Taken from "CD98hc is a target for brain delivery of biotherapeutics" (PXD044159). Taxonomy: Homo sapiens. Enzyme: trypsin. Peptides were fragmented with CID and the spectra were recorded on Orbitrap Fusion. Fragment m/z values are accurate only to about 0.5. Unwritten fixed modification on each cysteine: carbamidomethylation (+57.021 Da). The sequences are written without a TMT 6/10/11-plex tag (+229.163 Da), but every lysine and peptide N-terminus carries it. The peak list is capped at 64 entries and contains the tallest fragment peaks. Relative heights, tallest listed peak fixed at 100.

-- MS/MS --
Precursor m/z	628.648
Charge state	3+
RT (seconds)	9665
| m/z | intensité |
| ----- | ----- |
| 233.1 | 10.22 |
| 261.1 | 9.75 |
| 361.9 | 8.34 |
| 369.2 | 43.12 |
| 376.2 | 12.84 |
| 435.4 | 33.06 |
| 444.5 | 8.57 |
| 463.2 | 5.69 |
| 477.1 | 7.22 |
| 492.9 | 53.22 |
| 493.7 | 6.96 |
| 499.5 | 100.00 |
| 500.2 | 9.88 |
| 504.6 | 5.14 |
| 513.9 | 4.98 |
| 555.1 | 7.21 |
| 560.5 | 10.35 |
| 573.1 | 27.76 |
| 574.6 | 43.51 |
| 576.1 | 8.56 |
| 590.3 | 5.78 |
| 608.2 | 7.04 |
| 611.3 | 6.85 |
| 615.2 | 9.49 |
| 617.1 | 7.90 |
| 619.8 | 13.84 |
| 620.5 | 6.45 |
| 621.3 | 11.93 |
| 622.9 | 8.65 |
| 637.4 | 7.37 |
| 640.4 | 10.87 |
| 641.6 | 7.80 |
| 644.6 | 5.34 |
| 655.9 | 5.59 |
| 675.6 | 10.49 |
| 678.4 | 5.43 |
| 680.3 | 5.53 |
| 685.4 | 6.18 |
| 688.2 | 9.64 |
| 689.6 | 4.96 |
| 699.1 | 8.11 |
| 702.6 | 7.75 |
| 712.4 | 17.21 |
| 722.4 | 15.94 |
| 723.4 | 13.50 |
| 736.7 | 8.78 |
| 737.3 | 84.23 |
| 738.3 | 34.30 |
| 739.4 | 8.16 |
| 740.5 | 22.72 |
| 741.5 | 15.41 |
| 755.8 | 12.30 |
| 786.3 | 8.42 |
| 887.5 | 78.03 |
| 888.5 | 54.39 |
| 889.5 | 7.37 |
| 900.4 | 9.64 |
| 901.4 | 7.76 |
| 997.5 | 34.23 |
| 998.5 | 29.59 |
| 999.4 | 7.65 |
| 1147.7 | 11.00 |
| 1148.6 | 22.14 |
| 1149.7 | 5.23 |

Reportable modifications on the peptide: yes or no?
None to report.

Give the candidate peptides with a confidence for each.
YFVTFPYPYMNGR, 0.99

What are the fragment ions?
369.2 is y6^2 | 444.5 is b5^2 | 492.9 is b6^2 | 499.5 is y8^2 | 573.1 is y9^2 | 574.6 is b7^2 | 640.4 is y5 | 722.4 is b4-18 | 737.3 is y6 | 738.3 is y6 13C | 740.5 is b4 | 887.5 is b5 | 888.5 is b5 13C | 900.4 is y7 | 997.5 is y8 | 1147.7 is b7

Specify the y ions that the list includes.
y5, y6, y7, y8 and y9.